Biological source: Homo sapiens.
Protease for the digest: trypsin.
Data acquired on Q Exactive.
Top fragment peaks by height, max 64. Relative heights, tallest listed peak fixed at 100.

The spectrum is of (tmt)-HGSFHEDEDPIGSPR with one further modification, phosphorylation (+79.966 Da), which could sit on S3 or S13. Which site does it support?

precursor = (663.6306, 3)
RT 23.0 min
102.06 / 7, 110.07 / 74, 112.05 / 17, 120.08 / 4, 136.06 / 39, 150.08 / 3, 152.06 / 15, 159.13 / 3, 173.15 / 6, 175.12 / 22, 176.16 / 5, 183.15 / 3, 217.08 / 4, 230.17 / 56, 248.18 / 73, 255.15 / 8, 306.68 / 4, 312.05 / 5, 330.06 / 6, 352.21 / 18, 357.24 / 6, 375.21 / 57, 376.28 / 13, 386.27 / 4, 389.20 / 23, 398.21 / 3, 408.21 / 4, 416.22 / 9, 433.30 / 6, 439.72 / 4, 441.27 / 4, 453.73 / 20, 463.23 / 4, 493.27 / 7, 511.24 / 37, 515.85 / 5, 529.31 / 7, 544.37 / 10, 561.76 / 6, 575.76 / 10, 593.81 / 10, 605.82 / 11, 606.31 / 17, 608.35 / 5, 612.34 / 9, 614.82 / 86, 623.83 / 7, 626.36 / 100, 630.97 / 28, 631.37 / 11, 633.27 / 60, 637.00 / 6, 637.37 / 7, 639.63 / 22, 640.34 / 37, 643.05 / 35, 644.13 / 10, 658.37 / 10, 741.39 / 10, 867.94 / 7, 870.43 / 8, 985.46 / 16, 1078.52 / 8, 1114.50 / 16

y6 at 626.36, y9 at 985.46 and y10 at 1114.50 will fit S3 but will not fit S13. The modification is located at S3, i.e. (tmt)-HGS(ph)FHEDEDPIGSPR.

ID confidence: near certain, 99%
Interpreted peaks: 102.06 immonium E; 110.07 immonium H; 120.08 immonium F; 175.12 y1; 230.17 tag ion; 255.15 y2-NH3; 389.20 b5-H3PO4++; 398.21 y4-H2O; 416.22 y4; 453.73 b6-H3PO4++; 493.27 b3-H3PO4; 511.24 b7-H3PO4++; 529.31 y5; 575.76 b8-H3PO4++; 608.35 y6-H2O; 626.36 y6; 630.97 p-H3PO4+++; 633.27 b9-H3PO4++; 640.34 b4-H3PO4; 741.39 y7; 870.43 y8; 985.46 y9; 1114.50 y10